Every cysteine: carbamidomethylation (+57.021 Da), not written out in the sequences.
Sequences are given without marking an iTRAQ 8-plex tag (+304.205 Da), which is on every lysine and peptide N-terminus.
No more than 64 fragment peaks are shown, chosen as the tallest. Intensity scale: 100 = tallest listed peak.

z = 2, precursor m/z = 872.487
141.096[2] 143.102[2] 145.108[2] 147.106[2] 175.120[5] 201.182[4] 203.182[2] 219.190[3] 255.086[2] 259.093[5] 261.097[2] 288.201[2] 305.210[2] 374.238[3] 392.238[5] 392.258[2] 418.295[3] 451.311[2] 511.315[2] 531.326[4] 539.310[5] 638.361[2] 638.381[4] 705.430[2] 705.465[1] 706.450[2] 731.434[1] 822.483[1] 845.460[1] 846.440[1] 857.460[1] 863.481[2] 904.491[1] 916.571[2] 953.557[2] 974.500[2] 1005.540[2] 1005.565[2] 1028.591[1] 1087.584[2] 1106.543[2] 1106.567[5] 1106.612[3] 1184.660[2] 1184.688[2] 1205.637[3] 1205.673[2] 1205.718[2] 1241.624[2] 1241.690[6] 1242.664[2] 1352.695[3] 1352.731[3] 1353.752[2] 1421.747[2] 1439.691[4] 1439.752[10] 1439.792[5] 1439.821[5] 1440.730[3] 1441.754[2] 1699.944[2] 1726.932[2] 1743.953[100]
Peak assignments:
ion	m/z
precursor	1743.95
y10	1106.57
b2	539.31
y1	175.12
b1	392.24
y5	531.33
b3	638.38
y12	1352.73
y9	1005.54
precursor-H2O++	863.48
b6	953.56
y2	288.20
a2	511.32
y11	1205.67
y8	904.49
Top hit: SFVTTLMEAATLR (99%)
Formula: C70[13C]7H130N19[15N]O23S; Monoisotopic mass: 1742.9544 Da; Cleavages seen: 9 of 12; Protein match: Patellin-6 (Ahy_A02g006524, A0A445EAN9); Residues: 47-59; Order not fixed by the main ion series: M7-E8, A9-T11

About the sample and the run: Derived from Arachis hypogaea. Conditions of this sample: run type: fraction series; material: shell; extract: high-pH reversed-phase peptide fraction; itraq channels: mixed treatment conditions. Digestion: trypsin. Source instrument: TripleTOF 5600.